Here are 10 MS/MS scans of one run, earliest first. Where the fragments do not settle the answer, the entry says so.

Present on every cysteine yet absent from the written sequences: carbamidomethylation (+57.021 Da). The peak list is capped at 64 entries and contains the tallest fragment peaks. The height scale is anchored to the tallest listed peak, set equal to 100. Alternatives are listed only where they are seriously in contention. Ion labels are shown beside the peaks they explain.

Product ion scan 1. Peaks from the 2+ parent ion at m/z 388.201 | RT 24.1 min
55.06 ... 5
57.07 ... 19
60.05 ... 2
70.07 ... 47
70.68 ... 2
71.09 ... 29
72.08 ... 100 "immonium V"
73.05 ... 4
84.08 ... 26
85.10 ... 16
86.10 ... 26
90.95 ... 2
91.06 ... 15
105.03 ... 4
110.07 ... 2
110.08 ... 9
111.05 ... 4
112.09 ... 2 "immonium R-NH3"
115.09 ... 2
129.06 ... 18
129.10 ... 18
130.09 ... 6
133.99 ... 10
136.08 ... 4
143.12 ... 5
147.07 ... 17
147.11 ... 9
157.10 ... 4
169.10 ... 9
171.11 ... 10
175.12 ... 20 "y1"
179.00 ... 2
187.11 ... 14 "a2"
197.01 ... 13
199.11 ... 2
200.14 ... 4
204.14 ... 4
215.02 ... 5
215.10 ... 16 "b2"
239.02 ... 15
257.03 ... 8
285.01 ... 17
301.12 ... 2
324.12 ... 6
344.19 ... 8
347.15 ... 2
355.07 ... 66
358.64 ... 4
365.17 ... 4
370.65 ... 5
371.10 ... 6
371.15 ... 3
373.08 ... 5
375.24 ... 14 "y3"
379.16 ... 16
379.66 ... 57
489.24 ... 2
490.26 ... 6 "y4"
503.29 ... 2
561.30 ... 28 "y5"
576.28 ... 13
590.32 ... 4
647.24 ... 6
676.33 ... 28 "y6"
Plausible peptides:
#1 VDADTVR, favoured

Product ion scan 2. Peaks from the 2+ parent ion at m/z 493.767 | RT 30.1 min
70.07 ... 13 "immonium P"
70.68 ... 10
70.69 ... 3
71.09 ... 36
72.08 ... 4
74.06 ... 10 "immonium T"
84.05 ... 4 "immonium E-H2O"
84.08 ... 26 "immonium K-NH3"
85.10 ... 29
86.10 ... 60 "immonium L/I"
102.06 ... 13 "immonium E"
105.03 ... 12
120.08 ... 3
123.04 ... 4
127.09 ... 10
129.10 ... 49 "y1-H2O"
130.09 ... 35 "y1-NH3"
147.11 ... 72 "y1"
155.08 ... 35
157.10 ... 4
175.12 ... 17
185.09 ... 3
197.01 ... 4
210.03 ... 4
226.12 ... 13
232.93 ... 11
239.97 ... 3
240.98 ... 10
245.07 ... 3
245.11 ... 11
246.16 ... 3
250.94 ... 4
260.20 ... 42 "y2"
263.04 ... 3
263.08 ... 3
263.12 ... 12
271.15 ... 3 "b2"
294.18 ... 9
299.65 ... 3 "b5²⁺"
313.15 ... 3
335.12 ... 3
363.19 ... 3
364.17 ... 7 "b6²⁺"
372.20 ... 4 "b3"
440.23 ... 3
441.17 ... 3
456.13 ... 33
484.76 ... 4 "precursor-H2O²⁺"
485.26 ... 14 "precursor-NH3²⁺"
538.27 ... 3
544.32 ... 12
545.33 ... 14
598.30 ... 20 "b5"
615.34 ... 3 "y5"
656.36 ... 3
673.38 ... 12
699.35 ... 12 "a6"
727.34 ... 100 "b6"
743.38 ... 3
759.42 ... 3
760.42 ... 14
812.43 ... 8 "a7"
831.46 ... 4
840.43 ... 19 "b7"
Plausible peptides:
#1 NRTPEEIK, uncertain

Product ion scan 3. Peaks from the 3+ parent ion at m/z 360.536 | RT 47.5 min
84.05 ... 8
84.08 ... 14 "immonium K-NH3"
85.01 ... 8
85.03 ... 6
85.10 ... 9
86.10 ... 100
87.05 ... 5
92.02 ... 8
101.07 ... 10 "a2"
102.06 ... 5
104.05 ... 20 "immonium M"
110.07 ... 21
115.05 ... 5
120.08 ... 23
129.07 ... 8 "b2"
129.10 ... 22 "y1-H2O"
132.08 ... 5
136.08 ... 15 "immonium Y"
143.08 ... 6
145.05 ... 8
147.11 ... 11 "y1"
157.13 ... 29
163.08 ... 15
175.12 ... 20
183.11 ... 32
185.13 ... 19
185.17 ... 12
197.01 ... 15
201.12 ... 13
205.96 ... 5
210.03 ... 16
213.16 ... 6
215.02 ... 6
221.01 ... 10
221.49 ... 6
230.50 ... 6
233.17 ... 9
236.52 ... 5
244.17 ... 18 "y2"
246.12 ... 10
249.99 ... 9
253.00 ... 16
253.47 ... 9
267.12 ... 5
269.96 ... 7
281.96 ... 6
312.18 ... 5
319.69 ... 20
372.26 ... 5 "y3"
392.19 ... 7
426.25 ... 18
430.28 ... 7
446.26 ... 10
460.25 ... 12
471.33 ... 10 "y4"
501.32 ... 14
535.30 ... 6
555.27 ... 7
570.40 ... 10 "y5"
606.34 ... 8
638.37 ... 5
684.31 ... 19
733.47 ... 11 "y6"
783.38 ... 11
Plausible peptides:
#1 AGSMYVVKPK, probable
Modifications: none

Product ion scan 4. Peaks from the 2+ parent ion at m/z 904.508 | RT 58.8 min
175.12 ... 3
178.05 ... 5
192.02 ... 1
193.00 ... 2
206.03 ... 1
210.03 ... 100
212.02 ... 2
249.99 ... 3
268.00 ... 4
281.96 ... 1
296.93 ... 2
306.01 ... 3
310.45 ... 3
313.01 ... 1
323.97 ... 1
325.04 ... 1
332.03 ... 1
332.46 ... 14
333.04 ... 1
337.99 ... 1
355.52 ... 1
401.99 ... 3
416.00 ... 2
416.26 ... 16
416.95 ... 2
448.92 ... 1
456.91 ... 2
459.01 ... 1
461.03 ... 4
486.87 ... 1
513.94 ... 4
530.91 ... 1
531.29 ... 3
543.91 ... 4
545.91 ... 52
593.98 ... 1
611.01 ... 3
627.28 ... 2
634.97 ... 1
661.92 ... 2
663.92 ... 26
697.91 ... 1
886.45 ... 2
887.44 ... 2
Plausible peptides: unknown

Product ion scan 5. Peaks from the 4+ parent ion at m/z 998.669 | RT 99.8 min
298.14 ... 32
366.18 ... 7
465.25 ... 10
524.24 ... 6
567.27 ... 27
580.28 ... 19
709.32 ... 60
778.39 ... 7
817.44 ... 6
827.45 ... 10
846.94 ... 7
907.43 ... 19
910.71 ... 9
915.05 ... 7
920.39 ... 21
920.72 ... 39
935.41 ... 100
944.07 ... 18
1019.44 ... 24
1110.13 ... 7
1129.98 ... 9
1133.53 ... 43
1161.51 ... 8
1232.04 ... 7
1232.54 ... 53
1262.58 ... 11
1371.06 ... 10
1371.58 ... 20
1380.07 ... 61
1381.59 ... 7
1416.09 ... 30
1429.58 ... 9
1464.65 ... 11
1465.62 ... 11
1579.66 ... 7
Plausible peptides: unassigned

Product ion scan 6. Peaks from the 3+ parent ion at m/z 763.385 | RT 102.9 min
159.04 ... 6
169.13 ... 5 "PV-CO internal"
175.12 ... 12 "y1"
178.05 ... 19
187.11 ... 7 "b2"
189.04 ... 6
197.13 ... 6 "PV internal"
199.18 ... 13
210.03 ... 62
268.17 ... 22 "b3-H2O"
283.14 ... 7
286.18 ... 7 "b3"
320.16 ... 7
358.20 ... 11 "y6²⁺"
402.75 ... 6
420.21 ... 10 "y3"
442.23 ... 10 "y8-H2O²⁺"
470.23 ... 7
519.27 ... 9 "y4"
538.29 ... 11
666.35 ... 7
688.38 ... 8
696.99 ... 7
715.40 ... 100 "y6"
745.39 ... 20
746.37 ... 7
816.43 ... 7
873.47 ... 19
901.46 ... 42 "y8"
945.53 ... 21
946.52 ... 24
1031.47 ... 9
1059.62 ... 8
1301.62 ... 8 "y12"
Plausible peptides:
#1 VSVVATGLEMSANQGEPVVNMR, probable
Modifications: none

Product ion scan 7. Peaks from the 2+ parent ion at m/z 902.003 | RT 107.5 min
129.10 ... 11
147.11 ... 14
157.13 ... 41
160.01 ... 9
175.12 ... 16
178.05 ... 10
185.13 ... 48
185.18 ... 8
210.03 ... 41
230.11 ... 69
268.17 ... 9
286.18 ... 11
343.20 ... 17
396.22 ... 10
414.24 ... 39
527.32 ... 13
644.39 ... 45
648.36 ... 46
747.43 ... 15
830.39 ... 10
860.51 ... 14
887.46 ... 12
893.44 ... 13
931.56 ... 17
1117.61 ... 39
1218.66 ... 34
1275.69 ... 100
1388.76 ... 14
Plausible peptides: unidentified
Several fragments fit a peptide of similar m/z: AITQLGTGEALVSTLEAK [z=2] - 147.11 (y1); 185.13 (b2); 286.18 (b3); 414.24 (b4); 527.32 (b5); 648.36 (y6); 747.43 (y7); 860.51 (y8); 1117.61 (y11); 1218.66 (y12); 1275.69 (y13); 1388.76 (y14)

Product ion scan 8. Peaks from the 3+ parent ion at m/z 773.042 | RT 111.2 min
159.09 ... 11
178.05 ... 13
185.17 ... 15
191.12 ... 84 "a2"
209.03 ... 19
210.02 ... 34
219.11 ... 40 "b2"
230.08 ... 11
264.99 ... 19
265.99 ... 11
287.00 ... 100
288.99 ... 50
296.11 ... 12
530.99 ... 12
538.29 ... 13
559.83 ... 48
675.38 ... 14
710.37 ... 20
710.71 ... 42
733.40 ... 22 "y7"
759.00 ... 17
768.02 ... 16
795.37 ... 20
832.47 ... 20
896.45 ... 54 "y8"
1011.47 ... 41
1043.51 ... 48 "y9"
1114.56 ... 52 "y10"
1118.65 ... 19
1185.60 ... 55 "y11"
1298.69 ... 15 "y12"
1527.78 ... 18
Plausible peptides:
#1 AFSEQNLNDIAAFYNSEAGKK, probable
Modifications: none

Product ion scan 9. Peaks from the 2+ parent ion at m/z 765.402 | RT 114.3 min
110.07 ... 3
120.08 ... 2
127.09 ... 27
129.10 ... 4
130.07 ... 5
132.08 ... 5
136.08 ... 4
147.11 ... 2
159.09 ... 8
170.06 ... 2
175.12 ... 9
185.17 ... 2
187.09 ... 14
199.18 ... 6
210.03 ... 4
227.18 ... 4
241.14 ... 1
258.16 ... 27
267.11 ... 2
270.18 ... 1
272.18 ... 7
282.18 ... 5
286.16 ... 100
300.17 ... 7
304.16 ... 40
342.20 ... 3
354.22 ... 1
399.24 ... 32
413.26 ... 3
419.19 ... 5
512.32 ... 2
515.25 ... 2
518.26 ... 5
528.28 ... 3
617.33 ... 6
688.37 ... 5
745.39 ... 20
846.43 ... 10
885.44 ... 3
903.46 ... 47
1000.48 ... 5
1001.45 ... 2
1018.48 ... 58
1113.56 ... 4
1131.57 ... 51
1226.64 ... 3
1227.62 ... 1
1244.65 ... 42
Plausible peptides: no reliable match

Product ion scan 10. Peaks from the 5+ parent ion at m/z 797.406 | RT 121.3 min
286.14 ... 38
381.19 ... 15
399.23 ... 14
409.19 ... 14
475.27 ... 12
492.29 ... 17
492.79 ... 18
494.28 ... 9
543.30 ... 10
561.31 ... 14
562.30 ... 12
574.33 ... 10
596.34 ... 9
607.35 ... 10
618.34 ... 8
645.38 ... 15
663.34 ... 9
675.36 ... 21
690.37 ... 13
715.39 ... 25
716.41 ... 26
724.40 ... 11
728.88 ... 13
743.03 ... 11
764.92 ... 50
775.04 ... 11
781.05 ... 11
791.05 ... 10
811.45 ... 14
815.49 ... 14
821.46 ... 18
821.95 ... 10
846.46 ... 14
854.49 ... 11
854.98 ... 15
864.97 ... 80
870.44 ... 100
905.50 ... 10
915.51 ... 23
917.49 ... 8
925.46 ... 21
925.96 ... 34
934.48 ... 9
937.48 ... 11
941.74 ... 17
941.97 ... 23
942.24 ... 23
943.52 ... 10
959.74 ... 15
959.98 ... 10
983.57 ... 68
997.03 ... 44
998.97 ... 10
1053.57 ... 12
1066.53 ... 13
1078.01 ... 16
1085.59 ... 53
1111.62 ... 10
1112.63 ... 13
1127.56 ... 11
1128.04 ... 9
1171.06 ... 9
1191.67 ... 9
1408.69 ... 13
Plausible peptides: no reliable match

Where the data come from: Protease for the digest: trypsin. Mass spectrometer used: Q Exactive.